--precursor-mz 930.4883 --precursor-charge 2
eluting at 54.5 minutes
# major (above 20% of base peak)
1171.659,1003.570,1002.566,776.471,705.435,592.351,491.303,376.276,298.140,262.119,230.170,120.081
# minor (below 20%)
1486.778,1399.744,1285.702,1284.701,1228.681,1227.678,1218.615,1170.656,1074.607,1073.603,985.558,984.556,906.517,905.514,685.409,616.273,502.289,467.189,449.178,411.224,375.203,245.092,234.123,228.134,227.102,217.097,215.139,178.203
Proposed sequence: FNISNGGPAPEAITDK[TMT6plex]
Probability: 99%
Other candidates: none found
Modifications: a TMT 6/10/11-plex tag on K16
Monoisotopic mass: 1858.9628 Da
Explained intensity: 82%
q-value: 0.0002
Protein: Phosphoglucomutase-1 (Pgm1, Q9D0F9)
What each peak is:
120.081,imm(F)
215.139,int(IT)
227.102,int(PE)
228.134,int(NI)
230.170,whole tag
234.123,a2
245.092,b2-NH3
262.119,b2
298.140,int(APE)
375.203,b3
376.276,y1
411.224,int(PEAI)
491.303,y2
592.351,y3
616.273,b6-NH3
705.435,y4
776.471,y5
905.514,y6
906.517,y6 13C
984.556,y7-H2O
1002.566,y7
1003.570,y7 13C
1073.603,y8
1074.607,y8 13C
1170.656,y9
1227.678,y10
1284.701,y11

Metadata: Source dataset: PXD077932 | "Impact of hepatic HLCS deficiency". The sample under study is from Mus musculus. Sample details: run type: fraction series; material: liver; genotype: Hlcs floxed; time: 24 h fasted; tmt mix: eGFP-injected control and iCre-injected Hlcs liver knockout; fraction: 18. The peptides result from digestion with trypsin. Peptides were fragmented with HCD and the spectra were recorded on Orbitrap Fusion Lumos.